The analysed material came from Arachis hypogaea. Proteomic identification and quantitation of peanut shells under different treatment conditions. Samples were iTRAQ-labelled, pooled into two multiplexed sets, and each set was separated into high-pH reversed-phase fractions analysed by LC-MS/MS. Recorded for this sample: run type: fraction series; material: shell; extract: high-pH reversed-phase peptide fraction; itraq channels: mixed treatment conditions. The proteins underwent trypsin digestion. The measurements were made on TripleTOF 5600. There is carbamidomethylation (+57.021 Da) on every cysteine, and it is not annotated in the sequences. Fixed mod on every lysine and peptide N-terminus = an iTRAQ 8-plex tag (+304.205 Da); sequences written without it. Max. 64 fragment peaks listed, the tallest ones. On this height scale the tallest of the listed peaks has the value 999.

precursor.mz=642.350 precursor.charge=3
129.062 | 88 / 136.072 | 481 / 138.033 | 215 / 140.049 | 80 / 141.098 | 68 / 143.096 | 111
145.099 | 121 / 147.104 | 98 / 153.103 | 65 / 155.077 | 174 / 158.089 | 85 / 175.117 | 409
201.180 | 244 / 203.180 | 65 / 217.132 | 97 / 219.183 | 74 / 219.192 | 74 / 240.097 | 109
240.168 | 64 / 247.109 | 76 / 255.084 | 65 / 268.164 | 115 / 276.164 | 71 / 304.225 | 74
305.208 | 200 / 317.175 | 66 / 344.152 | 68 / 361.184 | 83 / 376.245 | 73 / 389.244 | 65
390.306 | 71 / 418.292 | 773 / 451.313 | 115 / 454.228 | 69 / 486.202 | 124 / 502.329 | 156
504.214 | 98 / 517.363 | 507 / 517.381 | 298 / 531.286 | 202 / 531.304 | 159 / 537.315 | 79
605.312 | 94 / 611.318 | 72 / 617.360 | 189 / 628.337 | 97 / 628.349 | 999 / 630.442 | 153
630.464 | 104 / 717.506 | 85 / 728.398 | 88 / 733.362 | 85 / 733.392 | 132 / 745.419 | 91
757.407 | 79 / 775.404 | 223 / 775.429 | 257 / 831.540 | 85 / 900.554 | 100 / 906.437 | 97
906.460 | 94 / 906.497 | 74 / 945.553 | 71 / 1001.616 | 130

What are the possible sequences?
  IVLSGGSTMFPGIADR (99%)

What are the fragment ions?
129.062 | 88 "?" / 136.072 | 481 "?" / 138.033 | 215 "?" / 140.049 | 80 "?" / 141.098 | 68 "?" / 143.096 | 111 "?"
145.099 | 121 "?" / 147.104 | 98 "?" / 153.103 | 65 "?" / 155.077 | 174 "?" / 158.089 | 85 "y1-NH3+" / 175.117 | 409 "y1+"
201.180 | 244 "?" / 203.180 | 65 "?" / 217.132 | 97 "?" / 219.183 | 74 "?" / 219.192 | 74 "?" / 240.097 | 109 "?"
240.168 | 64 "?" / 247.109 | 76 "?" / 255.084 | 65 "?" / 268.164 | 115 "int(PGI)" / 276.164 | 71 "?" / 304.225 | 74 "?"
305.208 | 200 "intact tag" / 317.175 | 66 "?" / 344.152 | 68 "y3-NH3+" / 361.184 | 83 "y3+" / 376.245 | 73 "?" / 389.244 | 65 "?"
390.306 | 71 "a1+" / 418.292 | 773 "b1+" / 451.313 | 115 "?" / 454.228 | 69 "int(PGIAD)" / 486.202 | 124 "?" / 502.329 | 156 "?"
504.214 | 98 "?" / 517.363 | 507 "b2+" / 517.381 | 298 "?" / 531.286 | 202 "y5+" / 531.304 | 159 "?" / 537.315 | 79 "?"
605.312 | 94 "?" / 611.318 | 72 "y6-NH3+" / 617.360 | 189 "?" / 628.337 | 97 "y6+" / 628.349 | 999 "?" / 630.442 | 153 "b3+"
630.464 | 104 "?" / 717.506 | 85 "?" / 728.398 | 88 "?" / 733.362 | 85 "?" / 733.392 | 132 "?" / 745.419 | 91 "?"
757.407 | 79 "y7-H2O+" / 775.404 | 223 "y7+" / 775.429 | 257 "?" / 831.540 | 85 "b6+" / 900.554 | 100 "b7-H2O+" / 906.437 | 97 "?"
906.460 | 94 "y8+" / 906.497 | 74 "?" / 945.553 | 71 "?" / 1001.616 | 130 "?"

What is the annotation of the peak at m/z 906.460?
m/z 906.460: y8+, the last 8 residues (MFPGIADR), charge 1+.